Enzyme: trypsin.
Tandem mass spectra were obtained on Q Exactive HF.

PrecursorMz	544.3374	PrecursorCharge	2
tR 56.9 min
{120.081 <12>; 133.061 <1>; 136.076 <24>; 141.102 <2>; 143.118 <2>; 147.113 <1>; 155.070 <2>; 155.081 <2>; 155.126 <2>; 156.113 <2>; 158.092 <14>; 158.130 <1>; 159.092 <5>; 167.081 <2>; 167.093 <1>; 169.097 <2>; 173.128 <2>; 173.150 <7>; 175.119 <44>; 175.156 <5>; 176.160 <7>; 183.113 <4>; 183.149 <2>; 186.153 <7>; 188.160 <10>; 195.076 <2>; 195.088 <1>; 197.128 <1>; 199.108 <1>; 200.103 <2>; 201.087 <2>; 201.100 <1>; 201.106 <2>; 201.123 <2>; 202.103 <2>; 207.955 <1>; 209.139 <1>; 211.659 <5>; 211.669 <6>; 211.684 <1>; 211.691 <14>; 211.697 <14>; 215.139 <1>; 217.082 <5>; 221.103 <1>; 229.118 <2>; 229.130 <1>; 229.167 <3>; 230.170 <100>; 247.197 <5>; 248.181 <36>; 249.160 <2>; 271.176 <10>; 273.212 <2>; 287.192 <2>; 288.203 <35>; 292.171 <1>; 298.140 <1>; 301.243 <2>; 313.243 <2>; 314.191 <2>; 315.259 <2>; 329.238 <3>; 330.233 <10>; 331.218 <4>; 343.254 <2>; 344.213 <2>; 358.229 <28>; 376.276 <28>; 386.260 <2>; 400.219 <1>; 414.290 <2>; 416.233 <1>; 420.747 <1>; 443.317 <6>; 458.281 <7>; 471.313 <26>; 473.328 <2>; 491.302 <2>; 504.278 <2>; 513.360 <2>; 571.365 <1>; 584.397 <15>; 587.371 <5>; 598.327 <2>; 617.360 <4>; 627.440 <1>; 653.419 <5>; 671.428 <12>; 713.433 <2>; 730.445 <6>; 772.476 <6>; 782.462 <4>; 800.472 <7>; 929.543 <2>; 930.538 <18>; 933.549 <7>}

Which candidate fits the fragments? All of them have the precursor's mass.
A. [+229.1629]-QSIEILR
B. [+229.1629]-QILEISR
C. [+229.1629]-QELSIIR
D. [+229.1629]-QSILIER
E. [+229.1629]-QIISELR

E: [+229.1629]-QIISELR.

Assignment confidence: firm
Peak labels:
y1-NH3	158.092
y1	175.119
tag ion	230.170
y2-NH3	271.176
y2	288.203
a1	330.233
b1	358.229
y3-NH3	400.219
a2	443.317
b2	471.313
y4	504.278
b3	584.397
y5	617.360
b4-H2O	653.419
b4	671.428
y6	730.445
a5	772.476
b5-H2O	782.462
b5	800.472